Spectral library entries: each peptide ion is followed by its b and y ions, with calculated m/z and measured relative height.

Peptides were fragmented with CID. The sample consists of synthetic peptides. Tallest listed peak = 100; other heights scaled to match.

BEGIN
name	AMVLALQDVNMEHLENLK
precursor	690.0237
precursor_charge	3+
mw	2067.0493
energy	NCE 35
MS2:
203.085[3%] <b2>
302.153[11%] <b3>
374.240[1%] <y3>
415.237[6%] <b4>
441.738[2%] <y7++>
486.274[14%] <b5>
507.258[3%] <y8++>
564.279[6%] <y9++>
599.359[12%] <b6>
613.814[6%] <y10++>
616.366[2%] <y5>
671.327[18%] <y11++>
726.852[7%] <b13++>
727.417[12%] <b7>
735.356[21%] <y12++>
783.394[2%] <b14++>
791.898[40%] <y13++>
827.417[100%] <y14++>
842.444[2%] <b8>
847.916[1%] <b15++>
883.959[98%] <y15++>
904.937[3%] <b16++>
933.493[85%] <y16++>
941.512[2%] <b9>
961.479[2%] <b17++>
END

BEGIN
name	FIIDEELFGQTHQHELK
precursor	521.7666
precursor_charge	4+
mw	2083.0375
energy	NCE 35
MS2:
260.197[2%] <y2>
261.160[9%] <b2>
374.244[5%] <b3>
408.876[26%] <y10+++>
446.735[20%] <y7++>
489.271[2%] <b4>
510.765[1%] <y8++>
539.275[28%] <y9++>
570.941[4%] <y14+++>
608.957[83%] <b15+++>
612.810[100%] <y10++>
618.313[5%] <b5>
646.651[2%] <b16+++>
669.352[21%] <y11++>
733.873[3%] <y12++>
747.356[29%] <b6>
798.394[4%] <y13++>
855.908[2%] <y14++>
860.440[13%] <b7>
END

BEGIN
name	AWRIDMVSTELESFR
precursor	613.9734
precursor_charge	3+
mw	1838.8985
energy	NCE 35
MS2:
322.187[12%] <y2>
326.177[6%] <y5++>
387.192[2%] <b6++>
409.219[31%] <y3>
436.726[12%] <b7++>
441.222[10%] <y7++>
480.242[6%] <b8++>
484.738[16%] <y8++>
527.309[2%] <b4>
530.766[4%] <b9++>
534.272[4%] <y9++>
538.262[65%] <y4>
595.287[71%] <b10++>
599.792[6%] <y10++>
642.336[8%] <b5>
651.346[100%] <y5>
716.350[35%] <b12++>
759.867[16%] <b13++>
773.376[8%] <b6>
780.389[20%] <y6>
833.401[6%] <b14++>
872.445[22%] <b7>
881.436[6%] <y7>
959.477[8%] <b8>
968.468[12%] <y8>
1189.567[6%] <b10>
END

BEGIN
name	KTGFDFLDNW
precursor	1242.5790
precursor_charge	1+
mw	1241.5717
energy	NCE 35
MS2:
434.167[1%] <y3>
547.251[1%] <y4>
549.267[22%] <b5>
694.320[3%] <y5>
696.335[10%] <b6>
809.419[29%] <b7>
924.446[100%] <b8>
1013.436[3%] <y8>
1038.489[34%] <b9>
1114.484[9%] <y9>
END

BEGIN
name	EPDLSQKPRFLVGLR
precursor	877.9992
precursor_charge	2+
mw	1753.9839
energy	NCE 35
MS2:
345.224[1%] <y3>
444.293[1%] <y4>
543.351[2%] <y9++>
557.377[1%] <y5>
650.896[1%] <y11++>
704.445[3%] <y6>
705.891[1%] <b12++>
707.438[100%] <y12++>
764.952[26%] <y13++>
790.943[1%] <b14++>
813.478[99%] <y14++>
860.547[18%] <y7>
957.599[2%] <y8>
1051.553[1%] <b9>
1580.880[2%] <b14>
END

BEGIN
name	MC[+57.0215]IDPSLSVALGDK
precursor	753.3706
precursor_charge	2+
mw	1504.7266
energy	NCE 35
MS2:
262.140[1%] <y2>
292.078[31%] <b2>
319.161[7%] <y3>
345.195[1%] <y7++>
405.162[15%] <b3>
432.245[8%] <y4>
493.779[2%] <y10++>
503.282[8%] <y5>
520.189[39%] <b4>
602.351[4%] <y6>
607.835[3%] <y12++>
617.242[6%] <b5>
687.850[12%] <y13++>
689.383[13%] <y7>
704.274[3%] <b6>
802.467[4%] <y8>
817.358[9%] <b7>
889.499[6%] <y9>
904.390[3%] <b8>
986.552[100%] <y10>
1003.459[5%] <b9>
1074.496[4%] <b10>
1101.579[65%] <y11>
1187.580[8%] <b11>
1214.663[53%] <y12>
1244.601[3%] <b12>
1359.628[5%] <b13>
1374.693[2%] <y13>
END

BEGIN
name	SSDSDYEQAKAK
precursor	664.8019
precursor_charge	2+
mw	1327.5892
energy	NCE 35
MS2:
218.150[1%] <y2>
290.098[2%] <b3>
346.245[2%] <y3>
417.282[3%] <y4>
419.227[2%] <y7++>
492.157[4%] <b5>
520.256[10%] <y9++>
545.341[5%] <y5>
556.231[2%] <b10++>
577.770[10%] <y10++>
591.749[9%] <b11++>
621.286[9%] <y11++>
655.221[100%] <b6>
674.383[5%] <y6>
784.263[2%] <b7>
837.446[12%] <y7>
912.322[1%] <b8>
952.473[4%] <y8>
983.359[3%] <b9>
1039.505[3%] <y9>
1111.454[2%] <b10>
1154.532[5%] <y10>
1182.491[5%] <b11>
END